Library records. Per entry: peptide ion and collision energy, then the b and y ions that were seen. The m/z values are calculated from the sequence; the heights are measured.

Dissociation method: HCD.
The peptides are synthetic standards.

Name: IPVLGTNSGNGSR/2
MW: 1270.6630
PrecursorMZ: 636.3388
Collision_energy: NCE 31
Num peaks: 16
175.119 40 y1
211.144 320 b2
310.213 400 b3
319.172 20 y3
423.297 70 b4
480.318 20 b5
481.736 60 y10++
490.237 60 y5
577.269 110 y6
579.797 719 y12++
691.312 150 y7
792.359 170 y8
849.381 979 y9
962.465 999 y10
1061.533 400 y11
1158.586 140 y12

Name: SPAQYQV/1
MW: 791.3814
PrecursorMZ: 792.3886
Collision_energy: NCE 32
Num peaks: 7
185.092 400 b2
246.145 140 y2
256.129 410 b3
384.188 999 b4
409.208 110 y3
547.251 380 b5
675.310 130 b6

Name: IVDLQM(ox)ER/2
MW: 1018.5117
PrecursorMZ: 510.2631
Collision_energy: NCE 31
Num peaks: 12
175.119 70 y1
213.160 240 b2
304.162 30 y2
328.187 160 b3
346.673 20 y5++
451.197 70 y3
453.721 40 y7++
579.255 150 y4
692.340 180 y5
716.365 20 b6
807.367 999 y6
906.435 210 y7

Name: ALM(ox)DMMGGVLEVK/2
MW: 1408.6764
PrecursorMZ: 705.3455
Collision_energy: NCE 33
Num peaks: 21
147.113 430 y1
185.128 460 b2
246.181 440 y2
332.164 220 b3
375.224 240 y3
447.191 270 b4
488.308 370 y4
578.231 140 b5
587.376 60 y5
613.285 90 y11++
644.398 220 y6
669.827 30 y12++
701.419 999 y7
709.272 30 b6
823.315 20 b8
832.460 929 y8
922.383 30 b9
963.500 350 y9
1078.527 689 y10
1164.510 10 b11
1225.562 210 y11

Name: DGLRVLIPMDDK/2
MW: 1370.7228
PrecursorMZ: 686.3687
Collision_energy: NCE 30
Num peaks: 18
147.113 210 y1
262.140 559 y2
327.700 20 b6++
377.167 200 y3
432.769 20 b8++
442.241 40 b4
508.207 40 y4
541.309 30 b5
605.260 999 y5
628.855 859 y11++
654.393 180 b6
718.344 70 y6
767.477 979 b7
831.428 20 y7
930.496 30 y8
995.571 240 b9
1110.598 519 b10
1225.625 210 b11

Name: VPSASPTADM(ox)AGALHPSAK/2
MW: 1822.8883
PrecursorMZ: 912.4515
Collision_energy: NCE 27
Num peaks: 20
197.128 70 b2
284.160 70 b3
355.198 100 b4
402.235 979 y4
442.230 460 b5
539.294 280 y5
691.840 619 y14++
735.356 480 y15++
770.875 120 y16++
814.391 250 y17++
839.399 90 b18++
851.473 90 y9
862.917 999 y18++
998.509 120 y10
1113.536 90 y11
1285.620 200 y13
1382.673 879 y14
1422.668 509 b15
1469.705 200 y15
1627.774 90 y17

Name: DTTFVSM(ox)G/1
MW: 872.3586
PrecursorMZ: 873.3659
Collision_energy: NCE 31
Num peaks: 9
217.082 135 b2
223.075 440 y2
310.107 999 y3
318.130 474 b3
409.175 254 y4
465.198 610 b4
556.244 85 y5
564.266 237 b5
651.298 102 b6

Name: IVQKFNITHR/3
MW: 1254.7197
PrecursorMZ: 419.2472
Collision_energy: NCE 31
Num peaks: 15
175.119 340 y1
207.116 30 y3++
213.160 130 b2
312.178 190 y2
341.218 10 b3
394.214 50 y6++
413.226 589 y3
458.262 320 y7++
522.291 100 y8++
526.310 230 y4
571.825 230 y9++
640.353 500 y5
730.425 40 b6
787.421 999 y6
915.516 410 y7

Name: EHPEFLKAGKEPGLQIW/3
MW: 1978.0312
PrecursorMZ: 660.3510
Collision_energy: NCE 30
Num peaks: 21
205.097 569 y1
267.109 999 b2
318.181 290 y2
364.162 20 b3
446.240 10 y3
493.204 30 b4
633.828 20 b11++
640.273 50 b5
670.390 10 y12++
713.398 70 y6
753.357 70 b6
767.407 70 b14++
808.446 10 y14++
831.436 180 b15++
856.972 180 y15++
881.452 10 b7
887.978 50 b16++
1027.557 30 y9
1098.594 40 y10
1226.689 20 y11
1266.648 20 b11

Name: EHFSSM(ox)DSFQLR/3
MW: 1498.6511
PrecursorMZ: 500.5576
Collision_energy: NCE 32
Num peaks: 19
175.119 410 y1
267.109 290 b2
282.169 40 y4++
288.203 280 y2
325.685 10 y5++
368.142 20 b6++
383.198 10 y6++
414.177 240 b3
416.262 669 y3
425.655 30 b7++
456.716 20 y7++
469.171 40 b8++
563.330 999 y4
588.241 130 b5
650.362 400 y5
735.277 60 b6
765.389 430 y6
850.304 50 b7
937.336 30 b8